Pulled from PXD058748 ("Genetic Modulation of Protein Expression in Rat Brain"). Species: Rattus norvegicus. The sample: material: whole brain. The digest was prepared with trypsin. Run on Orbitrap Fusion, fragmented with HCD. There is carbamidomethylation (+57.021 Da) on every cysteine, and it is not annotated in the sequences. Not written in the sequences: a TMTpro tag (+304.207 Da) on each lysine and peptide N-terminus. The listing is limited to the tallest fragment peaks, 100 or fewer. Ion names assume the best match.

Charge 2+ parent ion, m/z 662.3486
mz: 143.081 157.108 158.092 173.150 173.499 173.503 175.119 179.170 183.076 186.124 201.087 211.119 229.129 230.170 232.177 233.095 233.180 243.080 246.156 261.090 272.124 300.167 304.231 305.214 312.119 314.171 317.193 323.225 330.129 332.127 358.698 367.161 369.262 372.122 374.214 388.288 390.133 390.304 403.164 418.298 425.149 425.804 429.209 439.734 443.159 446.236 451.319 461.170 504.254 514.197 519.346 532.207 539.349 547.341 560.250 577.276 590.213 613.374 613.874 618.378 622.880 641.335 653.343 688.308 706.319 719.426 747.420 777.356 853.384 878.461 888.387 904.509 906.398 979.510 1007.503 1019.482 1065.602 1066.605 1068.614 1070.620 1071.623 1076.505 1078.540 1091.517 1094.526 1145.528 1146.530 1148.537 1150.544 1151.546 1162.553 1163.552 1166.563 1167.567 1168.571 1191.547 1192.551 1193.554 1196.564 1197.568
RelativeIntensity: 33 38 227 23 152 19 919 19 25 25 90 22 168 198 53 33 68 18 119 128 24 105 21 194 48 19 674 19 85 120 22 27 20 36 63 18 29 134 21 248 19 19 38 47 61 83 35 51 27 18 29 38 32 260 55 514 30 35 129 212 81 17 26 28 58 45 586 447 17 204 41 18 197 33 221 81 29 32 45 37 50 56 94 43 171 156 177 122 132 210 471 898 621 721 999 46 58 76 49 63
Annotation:
  143.081 AA internal
  157.108 y1-H2O
  158.092 y1-NH3
  175.119 y1
  183.076 EA-H2O internal
  201.087 EA internal
  229.129 y2-NH3
  233.095 EM-CO internal
  243.080 EM-H2O internal
  246.156 y2
  261.090 EM internal
  272.124 EAA internal
  300.167 y3-NH3
  305.214 intact tag
  312.119 EAE-H2O internal
  317.193 y3
  330.129 EAE internal
  332.127 AEM internal
  372.122 EME-H2O internal
  390.133 EME internal
  390.304 a1
  403.164 MEAA internal
  418.298 b1
  429.209 y4-NH3
  446.236 y4
  461.170 EAEM internal
  519.346 a2
  547.341 b2
  560.250 y5-NH3
  577.276 y5
  618.378 b3
  653.343 prec-H2O^2+
  688.308 y6-H2O
  706.319 y6
  719.426 a4
  747.420 b4
  777.356 y7
  878.461 b5
  888.387 y8-H2O
  906.398 y8
  979.510 a6
  1007.503 b6
  1078.540 b7
Match: LEAEMEAAR
Reliability: confident
Calculated mass: 1322.6825 Da; Cleavages seen: 8 of 8; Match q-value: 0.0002; From protein: Paraspeckle component 1 (Pspc1, Q4KLH4); Protein positions: 303-311